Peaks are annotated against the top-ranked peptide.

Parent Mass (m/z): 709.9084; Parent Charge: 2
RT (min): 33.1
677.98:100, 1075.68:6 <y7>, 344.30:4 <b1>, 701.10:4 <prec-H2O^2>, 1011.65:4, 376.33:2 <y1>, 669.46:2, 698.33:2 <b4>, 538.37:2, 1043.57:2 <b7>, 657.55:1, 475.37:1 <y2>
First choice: (+229.16)-NPQEM(+15.99)VVK(+229.16), 0.90
PTMs: a TMT 6/10/11-plex tag on the N-terminus, oxidation on M5 and a TMT 6/10/11-plex tag on K8
Elemental formula: C56[13C]8H109N13[15N]2O18S
Share of listed intensity explained: 16%
Bond coverage: 4 of 7
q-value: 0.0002
Species: Homo sapiens
Measured neutral mass: 1417.802 Da
Order not shown by the fragments: P2-E4, M5-V6

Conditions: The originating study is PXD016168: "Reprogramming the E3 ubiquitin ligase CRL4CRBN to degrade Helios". The sample derives from Homo sapiens. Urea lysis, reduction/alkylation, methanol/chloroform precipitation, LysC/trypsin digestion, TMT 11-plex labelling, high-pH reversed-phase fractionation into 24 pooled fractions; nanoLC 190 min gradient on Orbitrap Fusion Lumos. The sample: run type: fraction series; strain: Jurkat; material: cells; health: T-cell acute lymphoblastic leukemia cell line; time: 4 hours; tmt channels: vehicle (DMSO) x3, ALV1 1 µM, ALV2 1 µM; fraction: 24. The protein sample was treated with trypsin for digestion. Spectra from Orbitrap Fusion Lumos, fragmentation method CID. Fragment m/z values are accurate only to about 0.5.